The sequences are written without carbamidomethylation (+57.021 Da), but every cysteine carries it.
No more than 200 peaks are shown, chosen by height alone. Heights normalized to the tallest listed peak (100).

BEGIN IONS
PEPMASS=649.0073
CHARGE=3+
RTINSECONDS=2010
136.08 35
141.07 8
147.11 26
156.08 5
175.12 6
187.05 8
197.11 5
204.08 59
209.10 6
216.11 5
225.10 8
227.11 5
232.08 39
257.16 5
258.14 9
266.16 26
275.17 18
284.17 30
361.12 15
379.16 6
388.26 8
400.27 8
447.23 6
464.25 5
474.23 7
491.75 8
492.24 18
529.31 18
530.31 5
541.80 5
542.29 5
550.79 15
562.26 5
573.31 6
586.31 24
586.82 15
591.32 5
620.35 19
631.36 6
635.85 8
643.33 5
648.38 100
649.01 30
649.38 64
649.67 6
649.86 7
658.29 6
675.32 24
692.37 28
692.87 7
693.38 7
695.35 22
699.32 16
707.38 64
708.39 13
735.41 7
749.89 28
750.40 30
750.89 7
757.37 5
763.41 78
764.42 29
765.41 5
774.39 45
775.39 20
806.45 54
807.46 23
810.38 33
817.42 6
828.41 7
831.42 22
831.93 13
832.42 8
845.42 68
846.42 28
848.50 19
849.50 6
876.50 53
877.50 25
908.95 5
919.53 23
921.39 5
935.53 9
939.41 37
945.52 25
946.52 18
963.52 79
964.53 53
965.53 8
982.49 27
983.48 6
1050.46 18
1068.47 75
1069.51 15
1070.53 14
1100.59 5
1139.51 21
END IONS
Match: SRATLYALSHAVNNYHK (99%)
Modifications: none
Intensity explained: 54%
Observed mass: 1944.000 Da
Annotated peaks: 147.11 (y1); 284.17 (y2); 447.23 (y3); 675.32 (y5); 774.39 (y6); 845.42 (y7); 982.49 (y8); 491.75 (y8^2); 1069.51 (y9); 529.31 (b5); 692.37 (b6); 763.41 (b7); 876.50 (b8); 963.52 (b9); 1100.59 (b10); 550.79 (b10^2); 586.31 (b11^2); 635.85 (b12^2); 749.89 (b14^2); 831.42 (b15^2); 266.16 (y2-H2O); 658.29 (y5-NH3); 757.37 (y6-NH3); 828.41 (y7-NH3); 227.11 (b2-NH3); 945.52 (b9-H2O); 541.80 (b10-H2O^2); 735.41 (a7); 848.50 (a8); 935.53 (a9); 643.33 (precursor-NH3^3); 649.01 (precursor^3); 197.11 (int(SH-CO)); 209.10 (int(HA)); 225.10 (int(SH)); 136.08 (Imm-Y); 542.29 (b10-H2O^2 isotope); 586.82 (b11^2 isotope); 693.38 (b6 isotope); 750.40 (b14^2 isotope); 750.89 (b14^2 2nd isotope); 764.42 (b7 isotope); 775.39 (y6 isotope); 831.93 (b15^2 isotope); 846.42 (y7 isotope); 849.50 (a8 isotope); 877.50 (b8 isotope); 946.52 (b9-H2O isotope); 964.53 (b9 isotope); 965.53 (b9 2nd isotope); 983.48 (y8 isotope)

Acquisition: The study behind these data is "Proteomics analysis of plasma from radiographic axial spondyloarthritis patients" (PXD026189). Sample species: Homo sapiens. Experimental condition: material: depleted plasma; treatment: adalimumab; clinical group: axial spondyloarthritis, non-responder. Proteins were digested with trypsin. The experiment used Q Exactive HF as its mass spectrometer.